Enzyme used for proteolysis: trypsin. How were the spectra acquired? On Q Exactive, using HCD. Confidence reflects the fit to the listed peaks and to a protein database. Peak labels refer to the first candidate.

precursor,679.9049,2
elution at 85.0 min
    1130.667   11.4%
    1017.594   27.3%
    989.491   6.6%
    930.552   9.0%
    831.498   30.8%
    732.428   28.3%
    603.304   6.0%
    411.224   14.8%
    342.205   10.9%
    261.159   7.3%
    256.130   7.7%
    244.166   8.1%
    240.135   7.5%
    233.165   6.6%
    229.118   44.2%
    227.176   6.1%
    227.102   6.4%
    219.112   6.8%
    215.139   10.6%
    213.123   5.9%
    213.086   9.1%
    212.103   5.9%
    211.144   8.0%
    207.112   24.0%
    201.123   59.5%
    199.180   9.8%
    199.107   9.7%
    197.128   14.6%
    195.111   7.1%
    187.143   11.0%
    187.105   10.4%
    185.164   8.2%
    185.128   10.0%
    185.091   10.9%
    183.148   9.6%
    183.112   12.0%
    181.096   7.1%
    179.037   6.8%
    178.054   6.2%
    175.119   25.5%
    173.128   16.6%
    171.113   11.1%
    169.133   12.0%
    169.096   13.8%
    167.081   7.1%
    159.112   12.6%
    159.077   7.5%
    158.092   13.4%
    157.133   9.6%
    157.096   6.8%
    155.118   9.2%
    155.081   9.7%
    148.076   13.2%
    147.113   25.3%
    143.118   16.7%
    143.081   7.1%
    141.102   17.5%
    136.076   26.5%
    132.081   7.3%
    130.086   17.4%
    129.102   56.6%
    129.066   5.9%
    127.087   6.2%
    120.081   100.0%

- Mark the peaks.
  129.102 (y(1)-18), 130.086 (y(1)-17), 147.113 (y(1)), 201.123 (a(2)), 229.118 (b(2)), 342.205 (b(3)), 411.224 (b(4)-18), 732.428 (y(7)), 831.498 (y(8)), 930.552 (y(9)), 1017.594 (y(10)), 1130.667 (y(11))

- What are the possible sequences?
  N[Deamidated]ILSVVGTDALKK
P(correct): 95%

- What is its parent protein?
  U4/U6 small nuclear ribonucleoprotein Prp4 (PRPF4, O43172), residues 135 to 147.

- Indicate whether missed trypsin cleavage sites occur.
  1 left uncut: after K12.

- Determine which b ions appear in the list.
  b2 and b3.